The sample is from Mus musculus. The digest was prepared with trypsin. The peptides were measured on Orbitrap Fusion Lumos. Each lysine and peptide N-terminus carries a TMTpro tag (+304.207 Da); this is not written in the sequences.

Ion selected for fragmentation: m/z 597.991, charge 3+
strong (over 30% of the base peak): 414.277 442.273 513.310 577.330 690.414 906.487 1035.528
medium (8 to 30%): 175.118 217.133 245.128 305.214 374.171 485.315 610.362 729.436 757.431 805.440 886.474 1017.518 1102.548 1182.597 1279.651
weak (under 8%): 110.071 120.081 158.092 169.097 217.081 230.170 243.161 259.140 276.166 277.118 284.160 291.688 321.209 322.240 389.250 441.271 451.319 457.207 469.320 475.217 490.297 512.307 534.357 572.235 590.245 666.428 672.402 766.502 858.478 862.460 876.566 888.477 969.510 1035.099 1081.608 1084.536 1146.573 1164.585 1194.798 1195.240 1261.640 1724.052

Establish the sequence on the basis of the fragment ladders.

Precursor at m/z 597.991 and 3+, hence neutral mass 1790.951 Da.

In the y series, reading runs from the C-terminus and begins at water plus a proton (19.018):
y1 175.118: +156.100 = R
y2 276.166: +101.048 = T
y3 389.250: +113.084 = L/I
y4 490.297: +101.047 = T
y5 577.330: +87.033 = S
y6 690.414: +113.084 = L/I
y7 805.440: +115.026 = D
y8 906.487: +101.047 = T
y9 1035.528: +129.041 = E
y10 1182.597: +147.069 = F
y11 1279.651: +97.054 = P
Between the last y ion and the whole peptide (MH+): 512.31 = possibly A + H, after taking off the terminal +304.21

Starting from a proton (1.007), the b series reads from the N-terminus:
b1 442.273: +441.266 = H with the terminal +304.21
b2 513.310: +71.037 = A
b3 610.362: +97.052 = P
b4 757.431: +147.069 = F
b5 886.474: +129.043 = E
b7 1102.548: +216.074 = possibly C + L/I, or D + T, or E + S

The assignment is HAPFETDISTLTR, and calculation gives its mass as 1790.949 Da. The ladders do not distinguish L from I.

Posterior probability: 99%
Fragment ions:
mz,ion
513.310,b2+
442.273,b1+
906.487,y8+
690.414,y6+
577.330,y5+
1035.528,y9+
414.277,a1+
217.133,int. PF-CO
805.440,y7+
1182.597,y10+
729.436,a4+
610.362,b3+
1102.548,b7+
245.128,int. PF
175.118,y1+
886.474,b5+
1017.518,y9-H2O+
757.431,b4+
1279.651,y11+
374.171,int. PFE
485.315,a2+
305.214,cleaved tag
490.297,y4+
590.245,int. PFETD
389.250,y3+
969.510,b6-H2O+
259.140,y2-NH3+
1084.536,b7-H2O+
276.166,y2+
1164.585,y10-H2O+
120.081,immonium F
858.478,a5+
277.118,int. FE
1261.640,y11-H2O+
110.071,immonium H
158.092,y1-NH3+
888.477,y8-H2O+
169.097,int. AP
217.081,int. TD
475.217,int. PFET
672.402,y6-H2O+